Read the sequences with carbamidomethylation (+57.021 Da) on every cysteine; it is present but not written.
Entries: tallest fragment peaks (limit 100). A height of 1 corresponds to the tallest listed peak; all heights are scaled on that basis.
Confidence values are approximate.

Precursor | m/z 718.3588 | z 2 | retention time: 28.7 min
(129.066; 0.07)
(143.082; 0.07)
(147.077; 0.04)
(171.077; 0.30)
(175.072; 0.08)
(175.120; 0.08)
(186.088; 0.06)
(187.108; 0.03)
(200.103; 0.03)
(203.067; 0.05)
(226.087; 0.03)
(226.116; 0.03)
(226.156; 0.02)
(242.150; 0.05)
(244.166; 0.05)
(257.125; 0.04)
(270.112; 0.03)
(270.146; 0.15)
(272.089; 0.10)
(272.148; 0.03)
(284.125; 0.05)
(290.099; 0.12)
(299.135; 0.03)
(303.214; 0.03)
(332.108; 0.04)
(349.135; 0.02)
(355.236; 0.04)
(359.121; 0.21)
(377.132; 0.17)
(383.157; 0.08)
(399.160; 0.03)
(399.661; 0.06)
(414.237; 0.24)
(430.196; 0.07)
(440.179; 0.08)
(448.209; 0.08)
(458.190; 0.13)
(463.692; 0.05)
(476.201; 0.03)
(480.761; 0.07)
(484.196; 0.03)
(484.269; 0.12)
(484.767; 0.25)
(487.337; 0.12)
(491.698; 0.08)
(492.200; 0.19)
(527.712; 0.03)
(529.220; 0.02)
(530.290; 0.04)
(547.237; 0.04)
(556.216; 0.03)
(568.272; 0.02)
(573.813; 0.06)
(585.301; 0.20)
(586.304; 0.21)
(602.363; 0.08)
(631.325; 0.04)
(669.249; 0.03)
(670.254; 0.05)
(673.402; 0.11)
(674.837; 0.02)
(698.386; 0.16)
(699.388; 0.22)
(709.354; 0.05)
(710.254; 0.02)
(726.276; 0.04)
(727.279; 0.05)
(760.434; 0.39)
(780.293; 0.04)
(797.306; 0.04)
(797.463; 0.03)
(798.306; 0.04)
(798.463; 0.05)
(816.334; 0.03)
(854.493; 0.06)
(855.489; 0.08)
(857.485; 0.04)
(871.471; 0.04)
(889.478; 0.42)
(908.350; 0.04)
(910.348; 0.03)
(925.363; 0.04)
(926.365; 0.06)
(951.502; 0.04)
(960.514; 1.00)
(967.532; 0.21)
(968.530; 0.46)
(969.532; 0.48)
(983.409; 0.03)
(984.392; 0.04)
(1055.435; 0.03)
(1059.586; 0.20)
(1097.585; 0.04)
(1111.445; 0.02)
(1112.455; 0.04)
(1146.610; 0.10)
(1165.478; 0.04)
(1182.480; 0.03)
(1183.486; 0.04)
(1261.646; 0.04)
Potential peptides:
1. SSDSVAESADALKR: 99%
Mods: none | Elemental formula: C57H98N18O25 | Monoisotopic mass: 1434.6951 Da | Precursor error: +5.6 ppm | Explained intensity: 42% | Protein: Collagen alpha-3(VI) chain isoform X2 (COL6A3, A0A6J0UD58) | Residues: 957-970 | Precursor neutral mass: 1434.703 Da | Residues whose order the peaks leave open: A11-L12
Peak labels: y1 = 175.120 | y2 = 303.214 | y4 = 487.337 | y5 = 602.363 | y6 = 673.402 | y7 = 760.434 | y8 = 889.478 | y9 = 960.514 | y9++ = 480.761 | y10 = 1059.586 | y10++ = 530.290 | y11 = 1146.610 | y11++ = 573.813 | y12 = 1261.646 | y12++ = 631.325 | y13++ = 674.837 | b2 = 175.072 | b3 = 290.099 | b4 = 377.132 | b5 = 476.201 | b6 = 547.237 | y8-H2O = 871.471 | b3-H2O = 272.089 | b4-H2O = 359.121 | b5-H2O = 458.190 | b9-H2O = 816.334 | a2 = 147.077 | a4 = 349.135 | a5 = 448.209 | precursor-H2O++ = 709.354 | SV internal = 187.108 | SD internal = 203.067

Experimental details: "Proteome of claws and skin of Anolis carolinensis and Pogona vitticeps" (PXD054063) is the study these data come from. Species in the dataset: Anolis carolinensis and Pogona vitticeps. Recorded for this sample: material: back skin. Protease used: trypsin. Acquisition: HCD on Orbitrap Exploris 480.